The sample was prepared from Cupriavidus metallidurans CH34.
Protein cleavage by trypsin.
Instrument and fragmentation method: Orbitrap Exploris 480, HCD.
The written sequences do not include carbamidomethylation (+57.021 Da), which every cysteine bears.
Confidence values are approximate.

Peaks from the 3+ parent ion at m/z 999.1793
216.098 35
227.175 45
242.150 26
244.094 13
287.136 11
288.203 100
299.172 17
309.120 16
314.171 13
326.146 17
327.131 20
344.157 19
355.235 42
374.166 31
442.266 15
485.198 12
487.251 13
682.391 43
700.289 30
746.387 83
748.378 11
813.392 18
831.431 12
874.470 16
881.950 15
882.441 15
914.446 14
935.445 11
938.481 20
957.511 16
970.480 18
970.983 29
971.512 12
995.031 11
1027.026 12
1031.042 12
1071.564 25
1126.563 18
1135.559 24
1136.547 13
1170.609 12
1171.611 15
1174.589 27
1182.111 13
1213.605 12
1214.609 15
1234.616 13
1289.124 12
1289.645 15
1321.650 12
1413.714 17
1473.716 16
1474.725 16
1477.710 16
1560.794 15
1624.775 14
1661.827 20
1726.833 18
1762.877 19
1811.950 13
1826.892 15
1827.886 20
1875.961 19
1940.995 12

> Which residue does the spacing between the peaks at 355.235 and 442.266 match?
Measured gap 87.031 versus residue mass 87.032: a match to serine (S).

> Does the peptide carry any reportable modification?
Yes, it has oxidation on M19 and oxidation on M23.

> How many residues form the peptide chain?
Length: 26 residues.

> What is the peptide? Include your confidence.
1) LIQSQSTNAILTTFNEVNM[+15.9949]KPVM[+15.9949]DLR: 99%

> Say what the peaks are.
  288.203 y2
  746.387 y6
  1135.559 y9
  1234.616 y10
  1477.710 y12
  1624.775 y13
  1826.892 y15
  970.480 y16++
  1027.026 y17++
  1213.605 y21++
  227.175 b2
  355.235 b3
  442.266 b4
  682.391 y6-CH4SO
  957.511 y8-CH4SO
  1071.564 y9-CH4SO
  1413.714 y12-CH4SO
  1661.827 y14-CH4SO
  1762.877 y15-CH4SO
  1875.961 y16-CH4SO
  938.481 y16-CH4SO++
  995.031 y17-CH4SO++
  287.136 internal TNA
  299.172 internal NAI
  326.146 internal QSQ-H2O
  344.157 internal QSQ
  374.166 internal STNA
  970.983 y16++ 13C
  1827.886 y15 13C